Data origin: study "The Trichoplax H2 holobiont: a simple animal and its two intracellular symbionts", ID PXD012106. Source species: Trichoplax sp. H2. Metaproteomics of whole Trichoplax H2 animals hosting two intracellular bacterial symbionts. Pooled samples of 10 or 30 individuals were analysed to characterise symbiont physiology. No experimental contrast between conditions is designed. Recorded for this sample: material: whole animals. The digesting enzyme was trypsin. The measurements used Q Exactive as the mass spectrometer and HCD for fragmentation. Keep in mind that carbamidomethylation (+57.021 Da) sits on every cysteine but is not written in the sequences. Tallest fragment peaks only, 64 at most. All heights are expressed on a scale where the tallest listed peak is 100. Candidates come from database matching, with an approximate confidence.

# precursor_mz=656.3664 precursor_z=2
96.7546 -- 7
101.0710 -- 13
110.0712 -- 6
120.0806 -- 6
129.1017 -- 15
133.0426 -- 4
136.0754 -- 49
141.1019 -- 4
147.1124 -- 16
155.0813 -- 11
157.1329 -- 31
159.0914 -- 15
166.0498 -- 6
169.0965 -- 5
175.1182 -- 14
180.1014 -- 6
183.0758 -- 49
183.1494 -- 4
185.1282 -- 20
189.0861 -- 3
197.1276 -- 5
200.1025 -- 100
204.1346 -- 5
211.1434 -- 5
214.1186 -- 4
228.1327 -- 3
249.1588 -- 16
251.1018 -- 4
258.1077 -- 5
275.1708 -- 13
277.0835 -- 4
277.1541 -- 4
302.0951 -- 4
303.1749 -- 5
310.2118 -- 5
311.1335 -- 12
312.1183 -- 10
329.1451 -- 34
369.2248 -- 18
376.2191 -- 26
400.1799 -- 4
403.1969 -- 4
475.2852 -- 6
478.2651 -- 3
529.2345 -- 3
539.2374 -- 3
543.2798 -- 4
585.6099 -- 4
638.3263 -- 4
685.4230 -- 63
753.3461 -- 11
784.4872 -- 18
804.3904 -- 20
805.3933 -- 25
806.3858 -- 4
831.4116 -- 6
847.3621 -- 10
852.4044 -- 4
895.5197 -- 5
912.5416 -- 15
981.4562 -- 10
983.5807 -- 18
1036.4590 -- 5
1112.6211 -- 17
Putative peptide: AQEAQVPIVTAGK (almost certain)
Modifications: none | Formula: C57H98N16O19 | Monoisotopic mass: 1310.7194 Da | Share of listed intensity explained: 56% | Cleavages seen: 10 of 12 | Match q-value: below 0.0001 | Neutral mass: 1310.718 Da
Fragment annotation: immonium Q at 101.07, y1-H2O at 129.10, y1 at 147.11, b2-NH3 at 183.08, internal-PI-CO at 183.15, internal-VP at 197.13, b2 at 200.10, y2 at 204.13, internal-PI at 211.14, internal-QV at 228.13, internal-QE at 258.11, y3 at 275.17, internal-VPI at 310.21, b3-H2O at 311.13, b3-NH3 at 312.12, b3 at 329.15, y4 at 376.22, b4 at 400.18, y5 at 475.29, y7 at 685.42, y8 at 784.49, y9-NH3 at 895.52, y9 at 912.54, y10 at 983.58, y11 at 1112.62